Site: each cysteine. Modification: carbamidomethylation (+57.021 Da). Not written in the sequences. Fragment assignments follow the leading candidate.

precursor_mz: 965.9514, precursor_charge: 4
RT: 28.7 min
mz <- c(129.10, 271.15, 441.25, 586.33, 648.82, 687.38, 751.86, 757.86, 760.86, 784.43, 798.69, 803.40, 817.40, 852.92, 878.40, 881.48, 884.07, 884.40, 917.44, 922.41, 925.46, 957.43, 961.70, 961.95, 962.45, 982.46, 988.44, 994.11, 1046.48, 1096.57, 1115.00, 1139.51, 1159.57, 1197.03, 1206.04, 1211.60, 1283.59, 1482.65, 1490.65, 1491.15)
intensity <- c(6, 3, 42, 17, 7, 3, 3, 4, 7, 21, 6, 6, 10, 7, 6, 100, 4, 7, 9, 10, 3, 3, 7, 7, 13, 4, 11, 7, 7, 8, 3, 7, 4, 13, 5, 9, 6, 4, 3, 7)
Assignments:
ion	m/z
y(5)	586.33
y(6)	687.38
y(7)	784.43
y(8)	881.48
y(8)++	441.25
y(10)	1096.57
y(11)	1211.60
b(2)	271.15
b(8)	925.46
b(10)	1159.57
b(11)++	648.82
b(13)++	760.86
b(14)++	817.40
b(15)++	852.92
b(16)++	917.44
b(18)++	1046.48
b(20)++	1139.51
b(21)++	1197.03
b(23)+++	884.07
b(24)+++	922.41
b(26)++	1490.65
b(26)+++	994.11
b(13)-H2O++	751.86
p-NH3++++	961.70
b(23)+++ 13C	884.40
p-NH3++++ 13C	961.95
b(26)++ 13C	1491.15
Top candidate: NRPGLSYHYAHSHLAEEEGEDKEDSQPPTPVSQR (high, 99%)
Modified residues: none
Elemental formula: C164H246N50O59
Share of listed intensity explained: 81%
Backbone bonds with an ion: 17 of 33
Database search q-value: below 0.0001
Protein: Zinc finger protein ubi-d4 (DPF2, Q92785)
Taxon: Homo sapiens
Neutral mass: 3859.776 Da
Residues whose order the peaks leave open: N1-R2, P3-H8, Y9-A10, S12-H13, G19-E20, K22-E23, S25-Q26, P30-R34

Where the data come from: Conditions of this sample: material: SDS-PAGE gel band of immunoprecipitate; treatment: immunoprecipitation with monoclonal antibody; extract: antibody pull-down, in-gel digest. Enzyme used for proteolysis: trypsin. These are HCD spectra.